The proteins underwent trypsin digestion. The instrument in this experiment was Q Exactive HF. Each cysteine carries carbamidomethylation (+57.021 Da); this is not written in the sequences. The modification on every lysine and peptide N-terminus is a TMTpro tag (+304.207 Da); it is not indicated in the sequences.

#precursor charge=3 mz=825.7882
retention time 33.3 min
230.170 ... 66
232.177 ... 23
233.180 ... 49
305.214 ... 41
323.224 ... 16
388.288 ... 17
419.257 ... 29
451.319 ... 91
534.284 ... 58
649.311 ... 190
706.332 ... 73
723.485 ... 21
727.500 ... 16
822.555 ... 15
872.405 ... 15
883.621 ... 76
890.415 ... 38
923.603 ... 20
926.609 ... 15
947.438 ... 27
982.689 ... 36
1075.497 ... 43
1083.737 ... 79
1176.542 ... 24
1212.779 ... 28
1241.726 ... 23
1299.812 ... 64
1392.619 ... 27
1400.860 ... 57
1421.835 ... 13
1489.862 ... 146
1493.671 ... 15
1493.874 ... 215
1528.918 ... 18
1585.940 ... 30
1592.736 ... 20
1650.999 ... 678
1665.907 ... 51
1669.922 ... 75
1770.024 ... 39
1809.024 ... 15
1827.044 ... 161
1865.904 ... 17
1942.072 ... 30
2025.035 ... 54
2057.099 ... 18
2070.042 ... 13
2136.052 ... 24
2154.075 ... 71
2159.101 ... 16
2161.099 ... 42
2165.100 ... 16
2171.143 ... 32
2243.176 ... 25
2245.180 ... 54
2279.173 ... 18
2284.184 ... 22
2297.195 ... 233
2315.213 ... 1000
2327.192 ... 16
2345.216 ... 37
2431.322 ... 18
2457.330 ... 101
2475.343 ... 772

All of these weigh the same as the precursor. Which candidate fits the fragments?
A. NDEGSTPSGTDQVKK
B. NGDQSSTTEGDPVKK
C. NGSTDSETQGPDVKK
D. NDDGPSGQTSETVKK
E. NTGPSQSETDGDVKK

D fits best.

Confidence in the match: high
Fragment matches: {"305.214": "cleaved tag", "419.257": "b1", "451.319": "y1", "534.284": "b2", "649.311": "b3", "706.332": "b4", "872.405": "b6-H2O", "883.621": "y2", "890.415": "b6", "947.438": "b7", "982.689": "y3", "1075.497": "b8", "1083.737": "y4", "1176.542": "b9", "1212.779": "y5", "1299.812": "y6", "1392.619": "b11", "1400.860": "y7", "1493.671": "b12", "1528.918": "y8", "1585.940": "y9", "1592.736": "b13", "1770.024": "y11", "1809.024": "y12-H2O", "1827.044": "y12", "1942.072": "y13", "2025.035": "b14", "2057.099": "y14", "2475.343": "precursor"}